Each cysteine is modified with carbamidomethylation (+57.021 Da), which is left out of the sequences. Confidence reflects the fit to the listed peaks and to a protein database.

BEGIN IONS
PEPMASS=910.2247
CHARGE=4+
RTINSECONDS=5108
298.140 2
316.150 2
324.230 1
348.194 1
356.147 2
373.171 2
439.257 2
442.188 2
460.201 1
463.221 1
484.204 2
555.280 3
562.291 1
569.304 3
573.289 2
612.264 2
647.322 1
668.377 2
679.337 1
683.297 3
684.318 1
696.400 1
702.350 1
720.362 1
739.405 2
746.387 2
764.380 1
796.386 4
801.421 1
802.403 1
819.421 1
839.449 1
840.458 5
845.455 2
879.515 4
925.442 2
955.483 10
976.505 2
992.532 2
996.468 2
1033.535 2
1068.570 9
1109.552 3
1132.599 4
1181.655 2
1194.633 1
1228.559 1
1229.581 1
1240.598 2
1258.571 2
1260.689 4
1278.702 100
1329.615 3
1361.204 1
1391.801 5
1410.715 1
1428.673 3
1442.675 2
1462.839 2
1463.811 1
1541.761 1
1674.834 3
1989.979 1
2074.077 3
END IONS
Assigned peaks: 298.140 internal SID-H2O, 316.150 internal SID, 324.230 internal IPL, 348.194 internal SLF, 356.147 internal PEE, 373.171 b4, 439.257 internal PLID, 442.188 b5-H2O, 460.201 b5, 463.221 internal DSLF, 484.204 internal QPEE, 555.280 b6-H2O, 569.304 y5, 573.289 b6, 612.264 internal PEEQQ, 668.377 y6, 683.297 internal PEEQQA, 696.400 y13++, 702.350 b7-H2O, 720.362 b7, 739.405 y7, 801.421 b8-H2O, 819.421 b8, 840.458 y8, 955.483 y9, 1068.570 y10, 1181.655 y11, 1260.689 y12-H2O, 1278.702 y12, 1391.801 y13, 1462.839 y14, 2074.077 y19
Top hit: GSIDSLFVVTTMGKQPEEQQAIPLIDTAVEHGVK
Chance of being right: 0.90
Other contenders: none
Monoisotopic mass: 3636.8709 Da
Intensity explained: 75%
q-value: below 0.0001
Precursor neutral mass: 3636.870 Da

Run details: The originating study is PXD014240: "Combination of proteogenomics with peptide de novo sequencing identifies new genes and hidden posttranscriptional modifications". The sample was sourced from Sordaria macrospora. Recorded for this sample: strain: R19027 (wild type); genotype: wild type; genome: PRJNA391581; material: mycelium; time: 7 days; medium: BMM liquid medium; method: trypsin digestion, pH 8. Proteins were subjected to digestion with trypsin.